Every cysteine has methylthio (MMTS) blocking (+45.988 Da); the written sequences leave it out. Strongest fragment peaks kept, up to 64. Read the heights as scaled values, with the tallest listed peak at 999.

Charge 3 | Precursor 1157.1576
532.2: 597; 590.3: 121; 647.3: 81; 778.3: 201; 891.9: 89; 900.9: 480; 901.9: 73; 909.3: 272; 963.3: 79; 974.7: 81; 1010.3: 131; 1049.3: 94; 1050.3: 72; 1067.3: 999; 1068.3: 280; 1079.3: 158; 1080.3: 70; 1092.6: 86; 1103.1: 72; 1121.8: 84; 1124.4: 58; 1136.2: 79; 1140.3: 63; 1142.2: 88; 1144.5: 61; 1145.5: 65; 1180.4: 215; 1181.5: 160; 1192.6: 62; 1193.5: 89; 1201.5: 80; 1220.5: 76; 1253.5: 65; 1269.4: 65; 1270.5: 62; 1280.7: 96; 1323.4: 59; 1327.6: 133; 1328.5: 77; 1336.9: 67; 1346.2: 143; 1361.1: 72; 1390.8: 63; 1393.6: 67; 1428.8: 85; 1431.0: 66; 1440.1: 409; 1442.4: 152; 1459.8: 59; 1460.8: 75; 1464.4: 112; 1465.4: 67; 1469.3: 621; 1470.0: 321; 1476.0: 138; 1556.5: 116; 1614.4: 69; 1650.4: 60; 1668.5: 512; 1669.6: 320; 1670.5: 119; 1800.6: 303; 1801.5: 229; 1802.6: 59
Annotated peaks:
m/z 532.2: y4
m/z 590.3: b6
m/z 647.3: y5
m/z 778.3: y6
m/z 891.9: y15-H2O^2
m/z 900.9: y15^2
m/z 909.3: y7
m/z 963.3: b9
m/z 974.7: y16^2
m/z 1010.3: y8
m/z 1049.3: y9-H2O
m/z 1067.3: y9
m/z 1068.3: y9 isotope
m/z 1180.4: y10
m/z 1181.5: y10 isotope
m/z 1192.6: b22-H2O^2
m/z 1201.5: b22^2
m/z 1253.5: y22^2
m/z 1280.7: b24^2
m/z 1327.6: y11
m/z 1328.5: y11 isotope
m/z 1336.9: b25-H2O^2
m/z 1346.2: b25^2
m/z 1431.0: y25-H2O^2
m/z 1440.1: y25^2
m/z 1442.4: y12
m/z 1464.4: b14
m/z 1465.4: b14 isotope
m/z 1469.3: b27^2
m/z 1476.0: y26^2
m/z 1556.5: y13
m/z 1668.5: b16
m/z 1669.6: b16 isotope
m/z 1800.6: y15
m/z 1801.5: y15 isotope
Interpretation: SKESSAPFEGEGEEGFPFNDFLGTMMDPEMR picked at isotope +1 (0.90)
PTMs: none | Calculated monoisotopic mass: 3467.4632 Da | Intensity explained: 76% | Cleavages seen: 16 of 30

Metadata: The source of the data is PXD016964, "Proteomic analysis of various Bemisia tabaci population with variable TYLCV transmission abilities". Organism(s): Bemisia tabaci. Digestion was done with trypsin. Mass spectrometer used: LTQ Orbitrap Velos. Fragment masses are of low resolution, good to about 0.5 m/z.